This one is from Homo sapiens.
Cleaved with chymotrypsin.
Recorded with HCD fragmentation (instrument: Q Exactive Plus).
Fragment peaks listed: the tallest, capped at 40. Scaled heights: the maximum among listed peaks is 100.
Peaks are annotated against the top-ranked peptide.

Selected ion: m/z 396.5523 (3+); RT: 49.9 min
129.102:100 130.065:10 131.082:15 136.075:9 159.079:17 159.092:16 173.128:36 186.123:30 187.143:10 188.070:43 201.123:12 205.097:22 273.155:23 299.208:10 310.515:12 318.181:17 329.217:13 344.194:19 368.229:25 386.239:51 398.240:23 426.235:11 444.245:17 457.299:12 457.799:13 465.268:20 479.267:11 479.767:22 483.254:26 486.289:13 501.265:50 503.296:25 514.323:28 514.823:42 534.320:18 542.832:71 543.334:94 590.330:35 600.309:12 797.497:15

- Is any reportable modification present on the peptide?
  No, nothing to report.

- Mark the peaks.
  * 205.097 = y1
* 318.181 = y2
* 503.296 = y4
* 590.330 = y5
* 344.194 = y6(2+)
* 329.217 = b3
* 444.245 = b4
* 501.265 = b5
* 426.235 = b4-H2O
* 483.254 = b5-H2O
* 273.155 = internal SGK
* 299.208 = internal GKL
* 386.239 = internal SGKL
* 159.092 = W immonium

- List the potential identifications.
  #1 KTVDGPSGKLW (99%)

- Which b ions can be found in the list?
  b3, b4 and b5.

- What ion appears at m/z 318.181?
  That peak, m/z 318.181, is y2: the last 2 residues (LW), charge 1+.

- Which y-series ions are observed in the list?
  y1, y2, y4, y5 and y6.

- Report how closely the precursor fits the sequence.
  The calculated value is m/z 396.5522, and the resulting error is +0.4 ppm.